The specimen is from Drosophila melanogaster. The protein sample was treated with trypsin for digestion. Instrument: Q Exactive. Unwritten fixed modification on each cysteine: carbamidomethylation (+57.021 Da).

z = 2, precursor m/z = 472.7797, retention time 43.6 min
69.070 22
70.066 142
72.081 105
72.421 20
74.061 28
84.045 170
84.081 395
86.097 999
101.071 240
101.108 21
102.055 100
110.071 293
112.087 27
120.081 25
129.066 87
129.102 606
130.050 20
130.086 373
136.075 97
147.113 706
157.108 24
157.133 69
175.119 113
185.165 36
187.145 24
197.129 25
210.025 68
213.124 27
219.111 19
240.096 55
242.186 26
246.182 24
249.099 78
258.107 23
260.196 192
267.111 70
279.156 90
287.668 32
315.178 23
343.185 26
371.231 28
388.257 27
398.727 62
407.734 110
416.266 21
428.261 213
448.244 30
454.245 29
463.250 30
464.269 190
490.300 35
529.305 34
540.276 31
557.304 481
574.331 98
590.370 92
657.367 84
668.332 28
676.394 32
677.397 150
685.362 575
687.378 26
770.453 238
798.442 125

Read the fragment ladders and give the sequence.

The 2+ precursor ion, m/z 472.7797, has neutral mass 943.545 Da.

y ladder (C-terminus first), start = water + proton (19.018):
y1 147.113: +128.095 = K
y2 260.196: +113.083 = L/I
y3 388.257: +128.061 = Q
From: last y ion; to: whole peptide (MH+); difference: 556.30 = a stretch that the mass alone does not identify

We read the b series from the N-terminus, starting from a proton (1.007):
b ion 315.178: +314.171 = a gap that may be K + W (this step gives no order)
b ion 428.261: +113.083 = L/I
b ion 557.304: +129.043 = E
b ion 685.362: +128.058 = Q
b ion 798.442: +113.080 = L/I
How far from the last b ion to MH+ minus water? 128.10 = K

That gives (314.171 Da)LEQLK; these steps do not settle the rest. Mass does not tell L from I, so L stands for either.

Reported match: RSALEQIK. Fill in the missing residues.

RSA accounts for the 314.171 gap (calc. 314.170).
Whole peptide: calculated 943.545 Da, measured 943.545.

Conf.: very strong
What each peak is: {"147.113": "y1+", "260.196": "y2+", "388.257": "y3+", "315.178": "b3+", "428.261": "b4+", "557.304": "b5+", "279.156": "b5++", "685.362": "b6+", "343.185": "b6++", "798.442": "b7+", "129.102": "y1-H2O+", "130.086": "y1-NH3+", "242.186": "y2-H2O+", "371.231": "y3-NH3+", "540.276": "b5-NH3+", "668.332": "b6-NH3+", "657.367": "a6+", "770.453": "a7+", "464.269": "prec-NH3++", "240.096": "int EQ-H2O", "258.107": "int EQ", "84.045": "E-H2O immonium", "84.081": "K-NH3 immonium", "86.097": "L/I immonium", "101.071": "Q immonium", "101.108": "K immonium", "102.055": "E immonium", "112.087": "R-NH3 immonium"}